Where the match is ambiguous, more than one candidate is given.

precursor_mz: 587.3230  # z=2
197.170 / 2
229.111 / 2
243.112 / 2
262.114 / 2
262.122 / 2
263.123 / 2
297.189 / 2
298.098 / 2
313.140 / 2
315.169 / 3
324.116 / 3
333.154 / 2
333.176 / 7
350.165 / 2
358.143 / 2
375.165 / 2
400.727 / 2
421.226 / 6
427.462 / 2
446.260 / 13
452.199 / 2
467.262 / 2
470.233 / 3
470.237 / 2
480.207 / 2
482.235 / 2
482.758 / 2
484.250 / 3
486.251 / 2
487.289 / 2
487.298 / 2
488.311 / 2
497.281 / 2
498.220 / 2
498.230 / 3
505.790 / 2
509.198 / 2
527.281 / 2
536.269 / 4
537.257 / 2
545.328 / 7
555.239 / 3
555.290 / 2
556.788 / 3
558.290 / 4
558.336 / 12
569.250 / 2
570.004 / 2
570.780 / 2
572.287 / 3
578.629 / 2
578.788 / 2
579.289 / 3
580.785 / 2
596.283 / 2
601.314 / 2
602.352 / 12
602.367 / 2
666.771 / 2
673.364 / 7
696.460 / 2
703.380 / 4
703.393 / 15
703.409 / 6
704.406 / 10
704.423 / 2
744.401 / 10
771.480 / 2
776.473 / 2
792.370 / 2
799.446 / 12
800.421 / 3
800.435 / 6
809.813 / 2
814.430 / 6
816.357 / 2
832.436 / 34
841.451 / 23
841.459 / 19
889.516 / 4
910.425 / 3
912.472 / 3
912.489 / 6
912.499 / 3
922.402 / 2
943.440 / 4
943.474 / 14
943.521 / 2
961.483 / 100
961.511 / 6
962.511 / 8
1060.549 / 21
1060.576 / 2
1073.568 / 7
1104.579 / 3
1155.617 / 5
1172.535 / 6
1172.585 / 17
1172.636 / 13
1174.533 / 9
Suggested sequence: LVEQ(deam)TGVIGEK - 99%
Calculated monoisotopic mass: 1172.6289 Da | Precursor error: +2.2 ppm | Matched intensity: 44% | Cleavages seen: 8 of 10 | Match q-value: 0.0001 | Precursor neutral mass: 1172.631 Da | Order not shown by the fragments: G9-K11
Assignments:
ion	m/z
y9+	961.48
y8+	832.44
y10+	1060.55
b8+	841.46
y7+	703.39
y9-H2O+	943.47
y4+	446.26
y6+	602.35
y5+	545.33
y3+	333.18
y8-H2O+	814.43
y3-H2O+	315.17
b5+	572.29

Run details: Species: Chryseobacterium nematophagum. Conditions of this sample: material: culture supernatant (secreted proteins); genotype: wild type; time: overnight culture; extract: TCA precipitation. Proteolytic enzyme: trypsin. The data come from timsTOF HT.